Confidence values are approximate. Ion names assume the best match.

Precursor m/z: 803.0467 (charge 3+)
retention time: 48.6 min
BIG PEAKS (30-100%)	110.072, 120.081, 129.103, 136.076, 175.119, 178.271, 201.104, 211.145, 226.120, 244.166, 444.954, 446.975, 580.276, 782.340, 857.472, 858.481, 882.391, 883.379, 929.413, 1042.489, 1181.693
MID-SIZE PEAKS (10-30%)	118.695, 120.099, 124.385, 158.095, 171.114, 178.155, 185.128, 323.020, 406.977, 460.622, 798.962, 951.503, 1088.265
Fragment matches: 929.413 (y7); 136.076 (Imm-Y); 120.081 (Imm-F); 175.119 (y1); 882.391 (b7); 1042.489 (y8); 110.072 (Imm-H); 580.276 (y4); 226.120 (y3^2+); 211.145 (int(LP)); 782.340 (y6); 158.095 (y1-17)
Peptide candidates: {"YSMYSHLPVSSLLFSDEEFR": "90%"}
Calculated mass: 2406.1202 Da | Precursor mass error: -0.8 ppm | Intensity explained: 43% | Bond coverage: 7 of 19 | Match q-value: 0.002

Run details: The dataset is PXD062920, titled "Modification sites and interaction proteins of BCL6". This sample is of Homo sapiens origin. Conditions of this sample: material: BCL6 immunocomplex gel band; extract: BCL6 immunoprecipitation, in-gel trypsin digest; treatment: bait: BCL6. Enzyme used for proteolysis: trypsin. The instrument in this experiment was Orbitrap Fusion Lumos; ions were fragmented by HCD.